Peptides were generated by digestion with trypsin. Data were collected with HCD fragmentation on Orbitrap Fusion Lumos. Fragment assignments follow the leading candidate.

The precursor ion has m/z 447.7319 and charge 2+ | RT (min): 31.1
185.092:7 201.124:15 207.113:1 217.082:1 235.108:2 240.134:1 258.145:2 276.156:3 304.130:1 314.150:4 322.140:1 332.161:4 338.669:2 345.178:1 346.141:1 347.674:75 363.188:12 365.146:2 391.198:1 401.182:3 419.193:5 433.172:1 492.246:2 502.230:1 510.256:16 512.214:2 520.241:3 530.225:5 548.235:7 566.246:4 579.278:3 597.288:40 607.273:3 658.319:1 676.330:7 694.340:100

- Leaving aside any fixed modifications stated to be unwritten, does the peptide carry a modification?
  No modifications to list.

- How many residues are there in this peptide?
  It has 8 residues.

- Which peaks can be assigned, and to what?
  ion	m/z
y2	276.156
y3	363.188
y4	510.256
y5	597.288
y6	694.340
y6^2	347.674
b2	201.124
y2-H2O	258.145
y3-H2O	345.178
y4-H2O	492.246
y5-H2O	579.278
y6-H2O	676.330
y6-H2O^2	338.669
internal-PS	185.092
internal-SF-CO	207.113
internal-SE	217.082
internal-SF	235.108
internal-SFS-H2O	304.130
internal-PSF-H2O	314.150
internal-SFS	322.140
internal-PSF	332.161
internal-PSFS	419.193
internal-PSFSE	548.235

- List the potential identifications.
  SLPSFSEK (high)

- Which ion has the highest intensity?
  m/z: 694.340 | Ion: y6 | Description: the last 6 residues (PSFSEK), charge 1+

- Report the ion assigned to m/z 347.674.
  Ion: y6^2. m/z: 347.674. Corresponds to the last 6 residues (PSFSEK), charge 2+.

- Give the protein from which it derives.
  Sensitive to high expression protein 9, mitochondrial (CTHT_0037090, G0S7P7, Chaetomium thermophilum), residues 189 to 196.